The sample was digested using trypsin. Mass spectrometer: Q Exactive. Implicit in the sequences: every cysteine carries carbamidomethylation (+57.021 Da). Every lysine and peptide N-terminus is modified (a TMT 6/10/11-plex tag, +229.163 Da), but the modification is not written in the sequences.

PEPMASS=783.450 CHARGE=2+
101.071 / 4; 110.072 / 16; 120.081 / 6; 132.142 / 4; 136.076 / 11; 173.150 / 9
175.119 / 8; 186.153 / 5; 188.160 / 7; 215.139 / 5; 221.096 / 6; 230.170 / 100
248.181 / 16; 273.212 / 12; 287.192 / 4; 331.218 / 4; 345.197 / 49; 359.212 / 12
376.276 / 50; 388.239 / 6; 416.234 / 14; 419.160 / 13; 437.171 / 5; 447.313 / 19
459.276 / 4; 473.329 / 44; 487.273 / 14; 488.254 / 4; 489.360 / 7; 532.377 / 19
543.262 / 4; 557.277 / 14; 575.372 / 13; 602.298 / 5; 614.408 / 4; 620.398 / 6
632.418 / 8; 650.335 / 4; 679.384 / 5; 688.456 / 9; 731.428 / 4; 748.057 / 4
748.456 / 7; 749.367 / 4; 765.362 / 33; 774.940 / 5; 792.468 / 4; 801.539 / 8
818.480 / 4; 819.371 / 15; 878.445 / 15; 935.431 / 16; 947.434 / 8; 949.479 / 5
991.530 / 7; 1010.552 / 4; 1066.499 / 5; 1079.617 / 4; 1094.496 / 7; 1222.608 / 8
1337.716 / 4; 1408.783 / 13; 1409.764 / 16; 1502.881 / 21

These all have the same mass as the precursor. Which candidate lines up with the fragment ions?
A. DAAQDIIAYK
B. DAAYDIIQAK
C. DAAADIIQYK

Answer: B
Totals of matched b and y ions: 5 for A, 12 for B and 5 for C.

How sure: 99%
Peak annotations: Q immonium (101.07), Y immonium (136.08), intact tag (230.17), b1 (345.20), y1 (376.28), a2 (388.24), b2 (416.23), y2 (447.31), a3 (459.28), b3 (487.27), y3 (575.37), b4 (650.34), y4 (688.46), b5 (765.36), prec-NH3(2+) (774.94), y5 (801.54), b6 (878.45), b7 (991.53)